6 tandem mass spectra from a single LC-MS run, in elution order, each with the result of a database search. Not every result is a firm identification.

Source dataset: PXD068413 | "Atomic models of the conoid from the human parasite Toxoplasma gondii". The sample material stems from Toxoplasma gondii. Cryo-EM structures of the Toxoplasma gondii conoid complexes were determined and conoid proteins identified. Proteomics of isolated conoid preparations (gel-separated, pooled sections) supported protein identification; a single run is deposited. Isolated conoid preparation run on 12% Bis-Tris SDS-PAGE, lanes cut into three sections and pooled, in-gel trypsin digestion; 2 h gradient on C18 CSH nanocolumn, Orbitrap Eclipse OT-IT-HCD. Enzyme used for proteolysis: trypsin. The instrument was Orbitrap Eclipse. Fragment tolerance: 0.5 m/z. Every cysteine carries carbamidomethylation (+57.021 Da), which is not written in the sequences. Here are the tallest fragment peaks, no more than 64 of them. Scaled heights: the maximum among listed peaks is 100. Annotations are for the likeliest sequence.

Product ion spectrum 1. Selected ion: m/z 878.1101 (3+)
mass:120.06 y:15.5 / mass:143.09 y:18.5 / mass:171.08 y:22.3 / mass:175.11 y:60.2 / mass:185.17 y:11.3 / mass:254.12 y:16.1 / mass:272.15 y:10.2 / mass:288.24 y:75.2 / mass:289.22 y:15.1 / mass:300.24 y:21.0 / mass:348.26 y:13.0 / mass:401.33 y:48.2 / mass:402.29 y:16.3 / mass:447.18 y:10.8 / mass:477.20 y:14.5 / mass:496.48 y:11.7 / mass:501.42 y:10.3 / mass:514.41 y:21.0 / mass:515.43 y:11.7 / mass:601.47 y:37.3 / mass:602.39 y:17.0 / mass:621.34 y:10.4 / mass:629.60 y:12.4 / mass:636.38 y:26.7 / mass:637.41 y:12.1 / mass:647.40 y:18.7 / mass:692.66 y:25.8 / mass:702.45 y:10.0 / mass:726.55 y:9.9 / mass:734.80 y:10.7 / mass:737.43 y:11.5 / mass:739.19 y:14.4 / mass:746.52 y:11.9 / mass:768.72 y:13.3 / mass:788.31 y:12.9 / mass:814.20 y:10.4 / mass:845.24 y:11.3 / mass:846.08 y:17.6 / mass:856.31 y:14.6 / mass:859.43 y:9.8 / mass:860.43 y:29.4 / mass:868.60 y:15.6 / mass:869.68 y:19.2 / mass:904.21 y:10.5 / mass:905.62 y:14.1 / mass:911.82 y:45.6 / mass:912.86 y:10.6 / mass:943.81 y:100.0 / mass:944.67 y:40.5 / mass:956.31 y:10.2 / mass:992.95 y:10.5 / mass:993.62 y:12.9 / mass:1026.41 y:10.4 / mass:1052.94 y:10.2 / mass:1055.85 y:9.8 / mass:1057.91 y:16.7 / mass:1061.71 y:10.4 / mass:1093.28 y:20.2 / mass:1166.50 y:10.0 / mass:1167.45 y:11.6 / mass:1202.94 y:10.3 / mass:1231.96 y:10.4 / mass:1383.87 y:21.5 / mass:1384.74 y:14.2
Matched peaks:
636.38 y6
737.43 y7
905.62 y9
943.81 y18^2+
629.60 y18^3+
992.95 y19^2+
1057.91 y20^2+
1093.28 y21^2+
1166.50 y22^2+
171.08 b2
300.24 b3
447.18 b4
647.40 b6
746.52 b7
143.09 a2
272.15 a3
120.06 imm F
637.41 y6 13C
Leading candidate: AVEFAEVPM[Oxidation]LSLTHGQPATPSTFGK with an M+1 precursor (good)

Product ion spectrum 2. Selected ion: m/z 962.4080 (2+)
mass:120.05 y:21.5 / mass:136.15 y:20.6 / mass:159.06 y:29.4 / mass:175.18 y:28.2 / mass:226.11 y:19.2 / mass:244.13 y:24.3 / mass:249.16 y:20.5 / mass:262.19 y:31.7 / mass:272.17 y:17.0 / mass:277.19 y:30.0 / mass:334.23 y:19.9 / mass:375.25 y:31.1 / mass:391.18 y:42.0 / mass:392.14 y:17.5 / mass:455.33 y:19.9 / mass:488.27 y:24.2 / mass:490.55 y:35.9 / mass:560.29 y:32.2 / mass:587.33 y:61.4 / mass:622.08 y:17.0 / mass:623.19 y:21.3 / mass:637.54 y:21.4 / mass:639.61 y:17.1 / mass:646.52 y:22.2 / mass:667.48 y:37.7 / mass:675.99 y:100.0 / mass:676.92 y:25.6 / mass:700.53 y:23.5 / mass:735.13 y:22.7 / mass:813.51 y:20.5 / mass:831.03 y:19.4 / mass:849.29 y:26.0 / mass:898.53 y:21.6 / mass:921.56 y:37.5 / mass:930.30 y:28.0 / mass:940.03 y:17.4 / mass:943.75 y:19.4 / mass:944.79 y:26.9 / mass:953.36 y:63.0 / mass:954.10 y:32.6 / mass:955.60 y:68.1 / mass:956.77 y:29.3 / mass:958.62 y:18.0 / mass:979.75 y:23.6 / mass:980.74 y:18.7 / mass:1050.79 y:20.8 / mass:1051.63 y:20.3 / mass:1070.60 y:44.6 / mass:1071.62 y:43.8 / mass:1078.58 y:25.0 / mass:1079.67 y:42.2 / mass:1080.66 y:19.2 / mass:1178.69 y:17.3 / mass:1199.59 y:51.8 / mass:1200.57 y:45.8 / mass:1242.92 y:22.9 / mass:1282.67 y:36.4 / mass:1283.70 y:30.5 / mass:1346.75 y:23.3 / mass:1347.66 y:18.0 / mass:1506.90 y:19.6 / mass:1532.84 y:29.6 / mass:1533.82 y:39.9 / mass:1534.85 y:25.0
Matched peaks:
175.18 y1
262.19 y2
375.25 y3
488.27 y4
898.53 y7
955.60 y8
1070.60 y9
1199.59 y10
1346.75 y11
1532.84 y12
244.13 b2
391.18 b3
226.11 b2-H2O
560.29 b4-NH3
953.36 parent-H2O^2+
120.05 imm F
136.15 imm Y
159.06 imm W
956.77 y8 13C
1200.57 y10 13C
1347.66 y11 13C
Leading candidate: QDFWM[Oxidation]EDGSCYILSR with an M+1 precursor (firm)

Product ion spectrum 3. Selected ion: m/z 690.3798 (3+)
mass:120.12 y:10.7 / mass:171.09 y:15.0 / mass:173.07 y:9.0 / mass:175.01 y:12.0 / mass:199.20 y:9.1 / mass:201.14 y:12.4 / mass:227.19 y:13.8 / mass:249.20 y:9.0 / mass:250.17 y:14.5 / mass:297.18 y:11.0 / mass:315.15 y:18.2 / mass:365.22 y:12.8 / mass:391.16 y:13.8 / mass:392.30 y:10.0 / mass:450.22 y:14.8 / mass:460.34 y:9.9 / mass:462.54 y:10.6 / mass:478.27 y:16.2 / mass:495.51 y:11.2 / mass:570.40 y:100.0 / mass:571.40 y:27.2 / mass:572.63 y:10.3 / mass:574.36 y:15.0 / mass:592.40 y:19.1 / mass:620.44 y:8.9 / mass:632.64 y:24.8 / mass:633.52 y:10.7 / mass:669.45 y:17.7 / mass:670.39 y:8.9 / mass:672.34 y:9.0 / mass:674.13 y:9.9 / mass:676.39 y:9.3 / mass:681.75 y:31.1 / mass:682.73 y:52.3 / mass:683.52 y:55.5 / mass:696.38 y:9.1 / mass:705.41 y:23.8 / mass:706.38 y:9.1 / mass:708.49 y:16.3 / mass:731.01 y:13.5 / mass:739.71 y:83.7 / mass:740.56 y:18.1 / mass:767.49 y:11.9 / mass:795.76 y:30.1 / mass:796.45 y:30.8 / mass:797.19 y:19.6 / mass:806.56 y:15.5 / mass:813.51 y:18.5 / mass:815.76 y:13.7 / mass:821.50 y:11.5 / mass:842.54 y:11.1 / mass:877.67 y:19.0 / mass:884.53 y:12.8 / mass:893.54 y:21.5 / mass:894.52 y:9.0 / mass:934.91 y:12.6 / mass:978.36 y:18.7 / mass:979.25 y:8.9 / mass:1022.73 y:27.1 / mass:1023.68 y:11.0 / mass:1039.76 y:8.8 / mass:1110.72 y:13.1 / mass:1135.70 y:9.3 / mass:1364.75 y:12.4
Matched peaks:
175.01 y1
570.40 y5
669.45 y6
806.56 y7
893.54 y8
1135.70 y10
632.64 y12^2+
1364.75 y13
682.73 y13^2+
739.71 y14^2+
796.45 y15^2+
877.67 y16^2+
978.36 y18^2+
201.14 b2
315.15 b3
478.27 b4
297.18 b3-H2O
460.34 b4-H2O
574.36 b5-NH3
173.07 a2
571.40 y5 13C
670.39 y6 13C
894.52 y8 13C
Leading candidate: LSNYLLTGALESHVPGLQR with an M+1 precursor (firm)

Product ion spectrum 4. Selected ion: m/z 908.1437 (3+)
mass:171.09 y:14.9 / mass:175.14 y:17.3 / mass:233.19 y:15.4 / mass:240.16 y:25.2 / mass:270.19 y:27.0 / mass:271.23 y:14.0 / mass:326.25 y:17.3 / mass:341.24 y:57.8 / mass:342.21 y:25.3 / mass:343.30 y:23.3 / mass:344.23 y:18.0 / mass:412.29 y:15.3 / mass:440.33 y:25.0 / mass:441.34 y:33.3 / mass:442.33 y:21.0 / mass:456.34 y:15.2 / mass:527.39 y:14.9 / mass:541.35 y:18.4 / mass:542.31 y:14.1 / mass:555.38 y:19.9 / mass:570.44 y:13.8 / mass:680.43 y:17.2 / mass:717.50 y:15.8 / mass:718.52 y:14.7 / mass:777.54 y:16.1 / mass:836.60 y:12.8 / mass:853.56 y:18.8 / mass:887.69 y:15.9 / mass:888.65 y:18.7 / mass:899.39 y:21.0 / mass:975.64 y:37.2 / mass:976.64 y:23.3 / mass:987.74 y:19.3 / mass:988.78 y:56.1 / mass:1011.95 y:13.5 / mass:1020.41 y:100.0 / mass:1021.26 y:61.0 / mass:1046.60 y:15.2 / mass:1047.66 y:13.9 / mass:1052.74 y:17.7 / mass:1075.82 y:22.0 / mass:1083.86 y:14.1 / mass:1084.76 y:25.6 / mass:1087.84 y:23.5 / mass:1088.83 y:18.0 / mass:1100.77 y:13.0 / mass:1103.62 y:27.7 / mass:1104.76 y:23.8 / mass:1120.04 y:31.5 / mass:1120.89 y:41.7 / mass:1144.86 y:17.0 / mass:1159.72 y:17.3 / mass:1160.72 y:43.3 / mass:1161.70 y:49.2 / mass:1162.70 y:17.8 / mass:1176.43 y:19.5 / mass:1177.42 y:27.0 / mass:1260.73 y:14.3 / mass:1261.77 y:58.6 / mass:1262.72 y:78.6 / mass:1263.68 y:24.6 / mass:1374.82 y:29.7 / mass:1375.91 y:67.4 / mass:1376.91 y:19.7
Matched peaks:
1052.74 y9
570.44 y10^2+
1020.41 y18^2+
1120.04 y20^2+
1176.43 y21^2+
555.38 b6
1120.89 b21^2+
240.16 b3-H2O
456.34 a5
Leading candidate: VSALLAQPPRPFSAFSPVSTWM[Oxidation]STK with an M+1 precursor (speculative) / WRLPHDVLTTESQLM[Oxidation]PVGALGETR (speculative)
Different peptides fit this precursor.

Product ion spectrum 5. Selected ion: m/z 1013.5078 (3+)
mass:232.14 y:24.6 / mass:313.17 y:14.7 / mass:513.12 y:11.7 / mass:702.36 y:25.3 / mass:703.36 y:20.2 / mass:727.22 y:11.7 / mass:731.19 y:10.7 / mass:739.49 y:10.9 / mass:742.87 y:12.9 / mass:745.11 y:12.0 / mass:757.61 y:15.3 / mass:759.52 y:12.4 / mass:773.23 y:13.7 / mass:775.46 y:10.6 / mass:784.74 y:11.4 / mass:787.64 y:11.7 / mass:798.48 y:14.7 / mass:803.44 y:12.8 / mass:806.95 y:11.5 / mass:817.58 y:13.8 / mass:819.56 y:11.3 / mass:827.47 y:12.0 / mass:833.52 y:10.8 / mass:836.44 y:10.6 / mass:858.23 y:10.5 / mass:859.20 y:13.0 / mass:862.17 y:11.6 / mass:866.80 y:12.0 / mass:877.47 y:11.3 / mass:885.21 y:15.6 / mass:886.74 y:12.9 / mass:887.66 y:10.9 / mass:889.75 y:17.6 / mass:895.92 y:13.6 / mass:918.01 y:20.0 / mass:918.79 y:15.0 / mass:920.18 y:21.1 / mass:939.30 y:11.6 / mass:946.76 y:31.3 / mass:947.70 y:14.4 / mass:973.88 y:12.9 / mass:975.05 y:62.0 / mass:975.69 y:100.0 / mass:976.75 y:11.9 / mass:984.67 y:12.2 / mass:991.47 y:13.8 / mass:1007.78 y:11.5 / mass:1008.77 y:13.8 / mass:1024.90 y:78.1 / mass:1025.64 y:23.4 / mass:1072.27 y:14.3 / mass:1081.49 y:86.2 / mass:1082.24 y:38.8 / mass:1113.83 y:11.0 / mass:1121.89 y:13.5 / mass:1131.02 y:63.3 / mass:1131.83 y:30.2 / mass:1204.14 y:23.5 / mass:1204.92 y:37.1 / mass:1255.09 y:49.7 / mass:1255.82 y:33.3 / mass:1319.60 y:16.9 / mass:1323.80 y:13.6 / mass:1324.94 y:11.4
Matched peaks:
232.14 y2
889.75 y18^2+
918.01 y19^2+
946.76 y20^2+
975.05 y21^2+
1024.90 y22^2+
1081.49 y23^2+
1131.02 y24^2+
1204.14 y25^2+
1255.09 y26^2+
1319.60 y27^2+
877.47 b8
773.23 b17^2+
859.20 b19^2+
513.12 b5-NH3
Leading candidate: GQNTETFVLVGGGAAAATAAETLRAEGFDGR with an M+1 precursor (good)

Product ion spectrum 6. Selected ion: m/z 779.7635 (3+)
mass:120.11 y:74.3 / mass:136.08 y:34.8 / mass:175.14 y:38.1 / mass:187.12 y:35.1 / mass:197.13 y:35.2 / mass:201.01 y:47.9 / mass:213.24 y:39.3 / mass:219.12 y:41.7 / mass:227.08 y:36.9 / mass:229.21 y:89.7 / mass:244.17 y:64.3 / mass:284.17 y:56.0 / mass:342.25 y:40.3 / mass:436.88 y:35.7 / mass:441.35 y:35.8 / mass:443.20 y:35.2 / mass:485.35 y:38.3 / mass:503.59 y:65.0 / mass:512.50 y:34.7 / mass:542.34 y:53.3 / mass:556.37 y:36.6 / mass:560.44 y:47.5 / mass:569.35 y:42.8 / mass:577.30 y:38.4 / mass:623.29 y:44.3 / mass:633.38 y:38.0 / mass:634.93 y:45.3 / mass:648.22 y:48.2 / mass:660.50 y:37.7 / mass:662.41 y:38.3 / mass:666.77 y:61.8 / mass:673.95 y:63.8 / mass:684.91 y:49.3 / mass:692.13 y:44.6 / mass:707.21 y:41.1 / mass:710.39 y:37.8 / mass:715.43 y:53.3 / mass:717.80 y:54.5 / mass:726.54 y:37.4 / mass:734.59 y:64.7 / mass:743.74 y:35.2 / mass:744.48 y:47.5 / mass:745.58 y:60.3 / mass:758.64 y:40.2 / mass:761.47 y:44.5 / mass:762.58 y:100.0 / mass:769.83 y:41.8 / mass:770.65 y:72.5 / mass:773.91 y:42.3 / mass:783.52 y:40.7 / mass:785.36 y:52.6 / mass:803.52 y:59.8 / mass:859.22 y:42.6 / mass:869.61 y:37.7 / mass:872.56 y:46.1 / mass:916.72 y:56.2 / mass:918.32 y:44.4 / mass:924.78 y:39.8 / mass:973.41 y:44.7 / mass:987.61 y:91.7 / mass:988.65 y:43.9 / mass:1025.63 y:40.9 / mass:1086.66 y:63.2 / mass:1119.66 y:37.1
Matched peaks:
244.17 y2
485.35 y4
556.37 y5
872.56 y8
987.61 y9
1086.66 y10
229.21 b2
342.25 b3
441.35 b4
569.35 b11^2+
988.65 y9 13C
Leading candidate: VELVNDGPVTILVDSTQAQLPK with an M+1 precursor (firm)